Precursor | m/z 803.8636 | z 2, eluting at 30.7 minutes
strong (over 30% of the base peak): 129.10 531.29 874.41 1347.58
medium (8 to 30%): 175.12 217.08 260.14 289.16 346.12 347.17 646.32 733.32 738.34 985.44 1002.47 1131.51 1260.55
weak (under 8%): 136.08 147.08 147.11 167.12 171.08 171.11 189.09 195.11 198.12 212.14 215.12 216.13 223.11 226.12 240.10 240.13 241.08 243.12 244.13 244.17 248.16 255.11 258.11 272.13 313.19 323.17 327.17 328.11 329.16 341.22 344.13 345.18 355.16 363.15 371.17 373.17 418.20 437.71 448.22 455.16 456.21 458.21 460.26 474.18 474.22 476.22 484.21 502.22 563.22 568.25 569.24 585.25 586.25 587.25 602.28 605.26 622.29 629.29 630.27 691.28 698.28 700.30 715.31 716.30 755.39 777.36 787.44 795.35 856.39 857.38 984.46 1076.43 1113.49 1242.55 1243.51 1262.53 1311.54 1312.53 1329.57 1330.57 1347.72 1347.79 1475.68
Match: MKSEEQPMDLENR
ID confidence: 0.99
Modified residues: none | Share of listed intensity explained: 72% | Neutral mass: 1605.713 Da
Identified fragments: 874.41: y7, 1347.58: y11, 531.29: y4, 1131.51: y9, 260.14: b2, 289.16: y2, 1002.47: y8, 1260.55: y10, 175.12: y1, 347.17: b3, 985.44: y8-NH3, 217.08: int SE, 646.32: y5, 346.12: int SEE, 738.34: y12^2, 733.32: b6, 1330.57: y11-NH3, 857.38: y7-NH3, 418.20: y3, 474.18: int SEEQ, 777.36: y6, 1329.57: y11-H2O, 344.13: int PMD, 258.11: int EQ, 243.12: b2-NH3, 984.46: y8-H2O, 329.16: b3-H2O, 587.25: b5-H2O, 1113.49: y9-H2O, 476.22: b4, 355.16: int EQP, 226.12: int QP, 240.10: int EQ-H2O, 586.25: b10-H2O^2, 272.13: y2-NH3, 605.26: b5, 458.21: b4-H2O, 1475.68: y12, 474.22: int KSEE, 1242.55: y10-H2O, 715.31: b6-H2O, 345.18: int KSE, 189.09: int SE-CO, 856.39: y7-H2O, 795.35: precursor-NH3^2, 328.11: int SEE-H2O, 448.22: a4, 216.13: int KS, 484.21: int EEQP, 198.12: int QP-CO, 629.29: y5-NH3, 716.30: b6-NH3, 700.30: int PMDLEN, 327.17: int KSE-H2O, 437.71: y7^2, 1076.43: b9

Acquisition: In terms of species, the sample is from Homo sapiens. Conditions of this sample: clinical group: histologically normal; time: adult; material: CD8+ T cells; extract: basic reversed-phase peptide fractionation; method: basic reversed-phase fractionation, LTQ Orbitrap Elite; fraction: 16. Proteins were digested with trypsin. The experiment used HCD for fragmentation.